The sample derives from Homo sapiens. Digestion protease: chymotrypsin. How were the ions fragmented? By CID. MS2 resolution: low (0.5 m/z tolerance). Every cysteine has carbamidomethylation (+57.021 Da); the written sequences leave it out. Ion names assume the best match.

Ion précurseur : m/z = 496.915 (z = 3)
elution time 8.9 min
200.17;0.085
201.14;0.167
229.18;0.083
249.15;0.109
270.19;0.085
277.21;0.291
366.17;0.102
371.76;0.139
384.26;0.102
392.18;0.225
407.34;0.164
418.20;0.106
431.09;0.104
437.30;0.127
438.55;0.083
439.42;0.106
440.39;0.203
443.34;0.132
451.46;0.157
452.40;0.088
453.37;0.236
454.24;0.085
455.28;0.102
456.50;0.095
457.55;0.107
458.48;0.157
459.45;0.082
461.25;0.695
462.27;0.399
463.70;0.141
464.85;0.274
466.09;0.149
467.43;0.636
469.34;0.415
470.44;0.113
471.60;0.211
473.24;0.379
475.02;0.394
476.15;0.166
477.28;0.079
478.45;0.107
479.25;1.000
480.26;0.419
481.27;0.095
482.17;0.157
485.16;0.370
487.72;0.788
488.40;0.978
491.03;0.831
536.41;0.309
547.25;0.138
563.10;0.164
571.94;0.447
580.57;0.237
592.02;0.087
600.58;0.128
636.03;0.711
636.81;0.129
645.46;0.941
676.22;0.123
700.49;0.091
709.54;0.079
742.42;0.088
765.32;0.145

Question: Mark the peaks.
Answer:
418.20: y4
547.25: y5
676.22: y6
645.46: y11(2+)
709.54: y12(2+)
473.24: y12(3+)
200.17: b2
485.16: b4
742.42: b6
371.76: b6(2+)
407.34: b7(2+)
536.41: b9(2+)
571.94: b10(2+)
636.03: b11(2+)
700.49: b12(2+) or y12-H2O(2+)
491.03: prec-H2O(3+)

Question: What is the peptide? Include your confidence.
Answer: AKERQEAEEAKEA
Estimated confidence: 99%

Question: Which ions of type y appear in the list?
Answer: y4, y5, y6, y11 and y12.

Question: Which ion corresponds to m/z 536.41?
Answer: m/z 536.41 = b9(2+); the first 9 residues (AKERQEAEE), charge 2+.

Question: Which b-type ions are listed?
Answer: b2, b4, b6, b7, b9, b10 and b11.

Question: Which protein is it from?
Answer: Moesin (MSN, P26038), residues 390 to 402.